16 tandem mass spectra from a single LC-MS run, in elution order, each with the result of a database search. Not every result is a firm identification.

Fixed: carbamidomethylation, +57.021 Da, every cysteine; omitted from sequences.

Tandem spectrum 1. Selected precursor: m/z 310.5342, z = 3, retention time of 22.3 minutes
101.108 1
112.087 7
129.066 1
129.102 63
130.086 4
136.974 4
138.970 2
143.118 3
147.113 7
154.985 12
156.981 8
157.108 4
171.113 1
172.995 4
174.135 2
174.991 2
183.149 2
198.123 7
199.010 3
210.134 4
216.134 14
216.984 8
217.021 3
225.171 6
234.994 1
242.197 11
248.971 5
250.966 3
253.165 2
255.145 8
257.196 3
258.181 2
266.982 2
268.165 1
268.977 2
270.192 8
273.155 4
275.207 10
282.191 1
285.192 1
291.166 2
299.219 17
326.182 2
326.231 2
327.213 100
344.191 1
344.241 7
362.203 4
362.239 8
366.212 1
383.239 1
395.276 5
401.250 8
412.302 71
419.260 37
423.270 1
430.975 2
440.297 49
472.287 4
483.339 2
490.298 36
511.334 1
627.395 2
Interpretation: RIGIAGSKK
Conf.: very high
Competing matches: -
Matched intensity: 83%
Neutral mass: 928.581 Da
Peak identities:
101.108: imm(K)
112.087: imm(R-NH3)
129.066: int AG
129.102: y1-H2O
130.086: y1-NH3
143.118: int IG-CO
147.113: y1
171.113: int IG
198.123: int SK-H2O
210.134: y4++
216.134: int SK
242.197: a2
253.165: b2-NH3
255.145: int GSK-H2O
257.196: y2-H2O
258.181: y2-NH3
270.192: b2
273.155: int GSK
275.207: y2
299.219: a3
327.213: b3
344.191: int AGSK
362.239: y3
383.239: b8-H2O++
401.250: y4-H2O
412.302: a4
419.260: y4
423.270: b4-NH3
440.297: b4
472.287: y5-H2O
483.339: a5
490.298: y5
511.334: b5

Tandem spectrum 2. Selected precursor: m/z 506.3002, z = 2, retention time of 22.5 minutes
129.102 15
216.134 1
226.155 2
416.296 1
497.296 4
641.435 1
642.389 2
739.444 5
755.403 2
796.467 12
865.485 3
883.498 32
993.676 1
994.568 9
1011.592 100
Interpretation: KSGPPELRK
Conf.: high
Competing matches: -
Matched intensity: 92%
Neutral mass: 1010.586 Da
Peak identities:
129.102: y1-H2O
216.134: b2
416.296: y3
497.296: precursor-H2O++
642.389: y5
739.444: y6
796.467: y7
865.485: b8
883.498: y8
1011.592: precursor

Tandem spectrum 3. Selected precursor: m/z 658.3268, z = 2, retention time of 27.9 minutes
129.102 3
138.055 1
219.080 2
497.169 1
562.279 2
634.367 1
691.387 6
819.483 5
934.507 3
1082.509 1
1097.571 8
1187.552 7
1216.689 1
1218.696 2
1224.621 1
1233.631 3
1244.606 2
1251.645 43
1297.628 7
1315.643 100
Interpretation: AM(ox)YDKGPFRSK
Conf.: high
Competing matches: -
Matched intensity: 66%
Neutral mass: 1314.639 Da
Peak identities:
129.102: y1-H2O
219.080: b2
497.169: b4
634.367: y5
691.387: y6
819.483: y7
934.507: y8
1082.509: b9
1097.571: y9
1244.606: y10
1315.643: precursor

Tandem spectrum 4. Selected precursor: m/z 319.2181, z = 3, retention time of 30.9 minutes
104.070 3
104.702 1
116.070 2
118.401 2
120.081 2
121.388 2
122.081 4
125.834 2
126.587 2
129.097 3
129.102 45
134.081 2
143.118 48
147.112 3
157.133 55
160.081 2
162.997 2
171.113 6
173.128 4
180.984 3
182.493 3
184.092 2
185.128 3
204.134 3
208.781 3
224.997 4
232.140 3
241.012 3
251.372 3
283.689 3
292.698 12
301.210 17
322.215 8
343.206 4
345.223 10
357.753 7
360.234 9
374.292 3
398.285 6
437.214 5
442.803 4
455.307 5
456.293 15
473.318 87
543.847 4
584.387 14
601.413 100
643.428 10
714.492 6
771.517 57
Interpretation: AIGLKLRGK
Conf.: very high
Competing matches: -
Matched intensity: 84%
Neutral mass: 954.632 Da
Peak identities:
129.102: y1-H2O
143.118: int IG-CO
147.112: y1
157.133: a2
171.113: int IG
185.128: b2
204.134: y2
292.698: y5-NH3++
301.210: y5++
343.206: y3-NH3
357.753: y6++
360.234: y3
398.285: int KLR
442.803: y8++
455.307: y4-H2O
456.293: y4-NH3
473.318: y4
584.387: y5-NH3
601.413: y5
714.492: y6
771.517: y7

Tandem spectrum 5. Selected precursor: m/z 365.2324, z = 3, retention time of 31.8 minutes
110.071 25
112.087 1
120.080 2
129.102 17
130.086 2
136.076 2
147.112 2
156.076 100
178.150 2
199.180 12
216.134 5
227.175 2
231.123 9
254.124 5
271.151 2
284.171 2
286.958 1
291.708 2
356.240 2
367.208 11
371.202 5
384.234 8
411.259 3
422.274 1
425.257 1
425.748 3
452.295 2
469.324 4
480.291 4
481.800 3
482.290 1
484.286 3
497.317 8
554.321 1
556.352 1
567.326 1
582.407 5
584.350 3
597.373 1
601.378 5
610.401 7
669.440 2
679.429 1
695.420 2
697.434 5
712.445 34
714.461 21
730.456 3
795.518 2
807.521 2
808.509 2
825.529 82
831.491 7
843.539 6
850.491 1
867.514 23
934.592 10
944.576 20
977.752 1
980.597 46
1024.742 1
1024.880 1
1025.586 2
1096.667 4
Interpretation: ILNRIISKH
Conf.: very high
Competing matches: -
Matched intensity: 49%
Neutral mass: 1092.675 Da
Peak identities:
110.071: imm(H)
112.087: imm(R-NH3)
156.076: y1
199.180: a2
216.134: int SK
227.175: b2
271.151: int NR
284.171: y2
371.202: y3
384.234: int LNR
425.257: y7-H2O++
425.748: y7-NH3++
469.324: a4
480.291: b4-NH3
481.800: y8-H2O++
482.290: y8-NH3++
484.286: y4
497.317: b4
582.407: a5
597.373: y5
610.401: b5
850.491: y7-NH3
867.514: y7
980.597: y8

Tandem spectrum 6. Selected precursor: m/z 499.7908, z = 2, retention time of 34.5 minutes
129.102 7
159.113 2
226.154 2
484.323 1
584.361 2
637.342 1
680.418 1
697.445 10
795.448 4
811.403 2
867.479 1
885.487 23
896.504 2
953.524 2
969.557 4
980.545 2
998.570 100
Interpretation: SVDGRPVRL
Conf.: high
Competing matches: -
Matched intensity: 72%
Neutral mass: 997.567 Da
Peak identities:
159.113: a2
484.323: y4
680.418: y6-NH3
697.445: y6
795.448: y7-NH3
867.479: b8
998.570: precursor

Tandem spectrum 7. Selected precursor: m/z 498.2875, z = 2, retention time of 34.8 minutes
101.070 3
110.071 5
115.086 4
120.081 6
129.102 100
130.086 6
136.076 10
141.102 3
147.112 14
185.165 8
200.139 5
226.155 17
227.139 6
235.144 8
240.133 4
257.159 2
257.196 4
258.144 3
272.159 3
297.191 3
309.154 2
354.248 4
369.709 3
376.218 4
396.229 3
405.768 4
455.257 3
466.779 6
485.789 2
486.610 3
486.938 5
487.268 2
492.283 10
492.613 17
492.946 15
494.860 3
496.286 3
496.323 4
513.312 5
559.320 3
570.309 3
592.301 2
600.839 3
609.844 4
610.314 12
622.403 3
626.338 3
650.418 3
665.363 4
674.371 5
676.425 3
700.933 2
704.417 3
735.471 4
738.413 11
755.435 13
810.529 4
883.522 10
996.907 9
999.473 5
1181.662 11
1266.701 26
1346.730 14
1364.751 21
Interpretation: unidentified
Neutral mass: 994.560 Da

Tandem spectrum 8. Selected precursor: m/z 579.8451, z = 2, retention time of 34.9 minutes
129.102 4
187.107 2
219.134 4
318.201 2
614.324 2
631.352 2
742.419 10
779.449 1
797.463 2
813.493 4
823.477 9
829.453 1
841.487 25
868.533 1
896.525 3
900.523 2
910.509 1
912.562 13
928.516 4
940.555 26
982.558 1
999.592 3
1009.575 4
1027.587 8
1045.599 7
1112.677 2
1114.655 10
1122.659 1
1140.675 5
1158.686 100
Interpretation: TPRGTTKVVSI
Conf.: very high
Competing matches: -
Matched intensity: 81%
Neutral mass: 1157.676 Da
Peak identities:
219.134: y2
318.201: y3
614.324: b6
742.419: b7
813.493: a8
823.477: b8-H2O
841.487: b8
912.562: a9
940.555: b9
999.592: a10
1009.575: b10-H2O
1027.587: b10
1158.686: precursor

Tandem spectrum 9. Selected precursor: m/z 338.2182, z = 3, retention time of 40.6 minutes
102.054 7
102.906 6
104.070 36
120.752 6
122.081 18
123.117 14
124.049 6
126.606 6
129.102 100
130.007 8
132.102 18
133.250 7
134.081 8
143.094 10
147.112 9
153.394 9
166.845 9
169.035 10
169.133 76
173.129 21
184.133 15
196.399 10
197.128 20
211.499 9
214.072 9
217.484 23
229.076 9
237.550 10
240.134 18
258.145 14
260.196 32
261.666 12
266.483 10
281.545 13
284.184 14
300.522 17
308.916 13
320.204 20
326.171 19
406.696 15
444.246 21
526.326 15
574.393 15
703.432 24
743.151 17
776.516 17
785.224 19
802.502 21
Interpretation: IPVEKSVKL
Conf.: high
Competing matches: -
Matched intensity: 16%
Neutral mass: 1011.633 Da
Peak identities:
102.054: imm(E)
132.102: y1
260.196: y2
300.522: y8+++
574.393: y5
703.432: y6
802.502: y7

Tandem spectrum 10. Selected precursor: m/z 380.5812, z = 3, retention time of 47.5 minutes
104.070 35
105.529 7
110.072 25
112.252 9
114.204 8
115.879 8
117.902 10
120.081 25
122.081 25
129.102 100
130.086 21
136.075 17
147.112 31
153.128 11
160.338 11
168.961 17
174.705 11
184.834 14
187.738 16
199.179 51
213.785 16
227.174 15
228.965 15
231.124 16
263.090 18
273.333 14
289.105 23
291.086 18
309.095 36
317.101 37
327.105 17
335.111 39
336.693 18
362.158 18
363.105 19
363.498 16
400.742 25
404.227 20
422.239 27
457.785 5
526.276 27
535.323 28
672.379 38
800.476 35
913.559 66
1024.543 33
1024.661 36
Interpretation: LLLKHLFQK
Conf.: very high
Competing matches: -
Matched intensity: 49%
Neutral mass: 1138.722 Da
Peak identities:
110.072: imm(H)
120.081: imm(F)
129.102: y1-H2O
130.086: y1-NH3
147.112: y1
199.179: a2
227.174: b2
336.693: y5++
400.742: y6++
404.227: y3-H2O
422.239: y3
526.276: int HLFQ
535.323: y4
672.379: y5
800.476: y6
913.559: y7

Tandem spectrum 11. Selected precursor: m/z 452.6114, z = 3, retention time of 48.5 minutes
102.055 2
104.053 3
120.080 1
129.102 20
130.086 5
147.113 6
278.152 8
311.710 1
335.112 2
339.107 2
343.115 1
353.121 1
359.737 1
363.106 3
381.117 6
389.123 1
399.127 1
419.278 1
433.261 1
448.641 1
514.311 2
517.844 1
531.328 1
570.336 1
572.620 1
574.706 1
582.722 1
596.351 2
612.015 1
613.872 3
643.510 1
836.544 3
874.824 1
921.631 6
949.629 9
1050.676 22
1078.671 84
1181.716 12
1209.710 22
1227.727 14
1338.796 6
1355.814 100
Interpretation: RVIPRITIEMK
Conf.: very high
Competing matches: -
Matched intensity: 85%
Neutral mass: 1354.812 Da
Peak identities:
102.055: imm(E)
104.053: imm(M)
120.080: b2-NH3++
129.102: y1-H2O
130.086: y1-NH3
147.113: y1
278.152: y2
311.710: b5++
359.737: b6-NH3++
531.328: b9-NH3++
596.351: b10-H2O++
836.544: b7
921.631: a8
949.629: b8
1050.676: a9
1078.671: b9
1181.716: a10
1209.710: b10
1355.814: precursor

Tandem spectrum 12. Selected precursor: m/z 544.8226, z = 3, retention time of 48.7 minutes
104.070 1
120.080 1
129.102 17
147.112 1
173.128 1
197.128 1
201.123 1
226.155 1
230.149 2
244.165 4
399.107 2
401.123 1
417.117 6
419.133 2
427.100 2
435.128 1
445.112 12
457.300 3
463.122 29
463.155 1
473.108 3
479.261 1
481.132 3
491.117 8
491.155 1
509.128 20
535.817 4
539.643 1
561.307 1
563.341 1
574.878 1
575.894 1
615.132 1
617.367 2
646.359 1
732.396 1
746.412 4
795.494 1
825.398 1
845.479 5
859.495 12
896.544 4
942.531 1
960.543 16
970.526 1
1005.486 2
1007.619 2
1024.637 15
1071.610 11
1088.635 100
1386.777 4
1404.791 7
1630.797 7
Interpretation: not identified
Neutral mass: 1631.446 Da

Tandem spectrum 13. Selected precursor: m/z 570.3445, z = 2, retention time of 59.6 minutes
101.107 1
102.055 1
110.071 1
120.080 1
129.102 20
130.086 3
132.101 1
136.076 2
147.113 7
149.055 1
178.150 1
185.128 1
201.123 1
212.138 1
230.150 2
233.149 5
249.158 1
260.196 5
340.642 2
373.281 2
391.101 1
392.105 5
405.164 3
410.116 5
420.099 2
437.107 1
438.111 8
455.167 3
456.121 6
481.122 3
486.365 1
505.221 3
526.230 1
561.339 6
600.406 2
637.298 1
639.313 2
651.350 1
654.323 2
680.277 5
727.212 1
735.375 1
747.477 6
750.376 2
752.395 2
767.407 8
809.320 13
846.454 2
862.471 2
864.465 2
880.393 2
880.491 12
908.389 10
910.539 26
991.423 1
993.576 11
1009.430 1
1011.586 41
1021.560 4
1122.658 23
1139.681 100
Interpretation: KTYFNILIK
Conf.: very high
Competing matches: -
Matched intensity: 67%
Neutral mass: 1138.674 Da
Peak identities:
101.107: a1
120.080: imm(F)
129.102: y1-H2O
130.086: y1-NH3
136.076: imm(Y)
147.113: y1
212.138: b2-H2O
230.150: b2
260.196: y2
373.281: y3
486.365: y4
526.230: int TYFN
561.339: precursor-H2O++
600.406: y5
637.298: b5-NH3
654.323: b5
747.477: y6
750.376: b6-NH3
767.407: b6
880.491: b7
910.539: y7
993.576: b8
1011.586: y8
1139.681: precursor

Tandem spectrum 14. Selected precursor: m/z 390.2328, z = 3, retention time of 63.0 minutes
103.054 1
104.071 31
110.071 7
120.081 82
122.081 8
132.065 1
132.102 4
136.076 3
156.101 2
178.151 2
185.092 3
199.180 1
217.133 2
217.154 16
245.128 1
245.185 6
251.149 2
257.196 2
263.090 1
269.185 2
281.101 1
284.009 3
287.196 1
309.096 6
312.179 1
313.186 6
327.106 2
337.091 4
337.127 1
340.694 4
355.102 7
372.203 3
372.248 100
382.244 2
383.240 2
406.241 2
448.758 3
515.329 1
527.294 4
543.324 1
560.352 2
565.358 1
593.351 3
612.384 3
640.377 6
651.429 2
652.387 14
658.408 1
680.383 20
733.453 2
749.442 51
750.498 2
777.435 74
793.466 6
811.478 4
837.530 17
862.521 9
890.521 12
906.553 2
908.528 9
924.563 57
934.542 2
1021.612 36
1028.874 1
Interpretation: FPSSVRIHLL
Conf.: very high
Competing matches: -
Matched intensity: 34%
Neutral mass: 1167.677 Da
Peak identities:
110.071: imm(H)
120.081: imm(F)
132.102: y1
217.133: a2
245.128: b2
245.185: y2
382.244: y3
527.294: int PSSVR
640.377: int PSSVRI
651.429: y5
750.498: y6
837.530: y7
906.553: y8-H2O
924.563: y8
1021.612: y9

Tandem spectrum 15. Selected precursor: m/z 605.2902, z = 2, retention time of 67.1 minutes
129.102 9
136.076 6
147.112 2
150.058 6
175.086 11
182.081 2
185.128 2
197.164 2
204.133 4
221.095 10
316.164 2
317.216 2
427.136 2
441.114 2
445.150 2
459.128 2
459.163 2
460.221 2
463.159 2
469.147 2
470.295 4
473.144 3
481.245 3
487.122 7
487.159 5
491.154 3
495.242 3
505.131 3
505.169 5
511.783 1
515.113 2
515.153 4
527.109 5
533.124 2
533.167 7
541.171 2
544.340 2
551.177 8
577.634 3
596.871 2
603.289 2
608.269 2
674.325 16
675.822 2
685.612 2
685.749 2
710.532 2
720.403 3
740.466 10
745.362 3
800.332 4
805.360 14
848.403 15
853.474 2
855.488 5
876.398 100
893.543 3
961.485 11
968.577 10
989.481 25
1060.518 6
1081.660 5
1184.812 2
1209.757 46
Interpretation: AVYGWNNAIAM
Conf.: high
Competing matches: -
Matched intensity: 45%
Neutral mass: 1208.566 Da
Peak identities:
136.076: imm(Y)
150.058: y1
221.095: y2
316.164: b3-H2O
805.360: b7
848.403: a8
876.398: b8
961.485: a9
989.481: b9
1060.518: b10

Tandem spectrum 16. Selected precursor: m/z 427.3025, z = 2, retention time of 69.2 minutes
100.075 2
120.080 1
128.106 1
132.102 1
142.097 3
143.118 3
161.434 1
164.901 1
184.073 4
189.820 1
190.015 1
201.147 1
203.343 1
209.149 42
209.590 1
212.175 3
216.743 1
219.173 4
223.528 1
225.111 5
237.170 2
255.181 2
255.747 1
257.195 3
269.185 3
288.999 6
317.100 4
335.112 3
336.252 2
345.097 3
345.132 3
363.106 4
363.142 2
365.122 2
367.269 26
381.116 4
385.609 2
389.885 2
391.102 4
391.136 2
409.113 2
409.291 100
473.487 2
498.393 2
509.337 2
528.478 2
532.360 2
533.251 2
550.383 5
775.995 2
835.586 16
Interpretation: no confident match
Neutral mass: 852.590 Da

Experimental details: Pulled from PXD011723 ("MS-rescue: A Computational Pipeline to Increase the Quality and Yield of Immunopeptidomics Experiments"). The sample was prepared from Homo sapiens. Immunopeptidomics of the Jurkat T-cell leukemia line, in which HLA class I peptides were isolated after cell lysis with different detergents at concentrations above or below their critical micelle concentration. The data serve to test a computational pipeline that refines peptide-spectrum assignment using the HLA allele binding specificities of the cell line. Sample conditions: strain: Jurkat; material: cells; health: T-cell acute lymphoblastic leukemia; treatment: lysis with Triton X-100; dose: 0.113% (w/v); detergent concentration: high relative to critical micelle concentration; extract: HLA class I immunoprecipitation (W6/32); fraction: pooled odd fractions. No protease digestion was performed before the peptides were measured. Which instrument? Orbitrap Fusion Lumos.